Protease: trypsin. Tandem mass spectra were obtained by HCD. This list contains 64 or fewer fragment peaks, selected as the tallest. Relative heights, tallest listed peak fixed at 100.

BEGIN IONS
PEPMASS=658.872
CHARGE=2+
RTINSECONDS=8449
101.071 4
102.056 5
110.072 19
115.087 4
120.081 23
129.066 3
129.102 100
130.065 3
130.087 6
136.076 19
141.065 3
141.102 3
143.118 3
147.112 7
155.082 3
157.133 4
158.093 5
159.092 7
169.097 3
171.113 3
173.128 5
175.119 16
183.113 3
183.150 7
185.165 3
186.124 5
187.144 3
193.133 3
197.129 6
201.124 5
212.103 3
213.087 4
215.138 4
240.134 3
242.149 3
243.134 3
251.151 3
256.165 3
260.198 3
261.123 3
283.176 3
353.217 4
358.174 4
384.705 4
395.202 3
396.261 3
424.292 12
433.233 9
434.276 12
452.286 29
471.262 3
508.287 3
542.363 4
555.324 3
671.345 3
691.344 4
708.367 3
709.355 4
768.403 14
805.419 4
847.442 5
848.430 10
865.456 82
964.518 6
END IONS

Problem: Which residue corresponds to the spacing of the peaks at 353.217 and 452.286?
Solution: A difference of 99.069 is observed; it matches valine (V), residue mass 99.068.

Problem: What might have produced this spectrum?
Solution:
#1 (-17.03)-QLKVPPYLGYR (prob. 99%)

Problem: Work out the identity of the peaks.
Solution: 101.071 imm. Q | 136.076 imm. Y | 143.118 LG-CO internal | 158.093 y1-NH3 | 171.113 LG internal | 175.119 y1 | 197.129 a2 | 261.123 PY internal | 353.217 b3 | 358.174 PPY internal | 384.705 y6(2+) | 395.202 y3 | 424.292 a4 | 433.233 y7(2+) | 434.276 b4-H2O | 452.286 b4 | 471.262 PPYL internal | 508.287 y4 | 671.345 y5 | 691.344 PPYLGY internal | 768.403 y6 | 848.430 y7-NH3 | 865.456 y7 | 964.518 y8

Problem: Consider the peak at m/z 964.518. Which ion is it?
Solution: The signal at m/z 964.518 is annotated y8: the last 8 residues (VPPYLGYR), charge 1+.